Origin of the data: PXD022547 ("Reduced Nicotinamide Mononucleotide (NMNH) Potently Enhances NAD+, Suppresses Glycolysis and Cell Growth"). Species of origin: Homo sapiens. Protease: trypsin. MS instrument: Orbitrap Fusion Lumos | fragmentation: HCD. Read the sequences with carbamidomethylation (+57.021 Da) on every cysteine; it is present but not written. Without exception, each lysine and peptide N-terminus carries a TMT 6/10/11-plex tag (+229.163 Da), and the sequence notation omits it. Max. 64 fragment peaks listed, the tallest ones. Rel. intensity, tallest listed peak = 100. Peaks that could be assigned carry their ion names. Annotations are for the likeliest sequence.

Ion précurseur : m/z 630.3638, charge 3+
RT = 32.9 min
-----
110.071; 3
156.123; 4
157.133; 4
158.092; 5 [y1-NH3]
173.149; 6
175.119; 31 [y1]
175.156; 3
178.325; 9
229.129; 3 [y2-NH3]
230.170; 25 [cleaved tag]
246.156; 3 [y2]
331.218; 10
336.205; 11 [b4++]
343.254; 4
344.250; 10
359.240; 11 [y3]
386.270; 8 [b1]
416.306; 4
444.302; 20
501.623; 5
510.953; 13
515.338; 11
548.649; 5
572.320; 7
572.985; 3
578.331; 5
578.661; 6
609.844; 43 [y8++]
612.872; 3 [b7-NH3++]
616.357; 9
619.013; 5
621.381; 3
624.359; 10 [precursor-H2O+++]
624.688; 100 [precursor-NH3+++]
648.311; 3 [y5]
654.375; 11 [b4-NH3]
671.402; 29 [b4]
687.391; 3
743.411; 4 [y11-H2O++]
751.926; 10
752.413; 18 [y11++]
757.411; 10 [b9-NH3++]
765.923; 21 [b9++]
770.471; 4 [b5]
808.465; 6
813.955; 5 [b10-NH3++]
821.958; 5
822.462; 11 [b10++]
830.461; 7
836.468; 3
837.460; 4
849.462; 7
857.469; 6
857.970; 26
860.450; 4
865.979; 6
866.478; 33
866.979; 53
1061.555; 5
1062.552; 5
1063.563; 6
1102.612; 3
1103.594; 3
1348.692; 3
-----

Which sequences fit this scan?
  RGLDVNKCEIAR (0.99)

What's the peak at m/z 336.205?
The m/z 336.205 peak is b4++, meaning the first 4 residues (RGLD), charge 2+.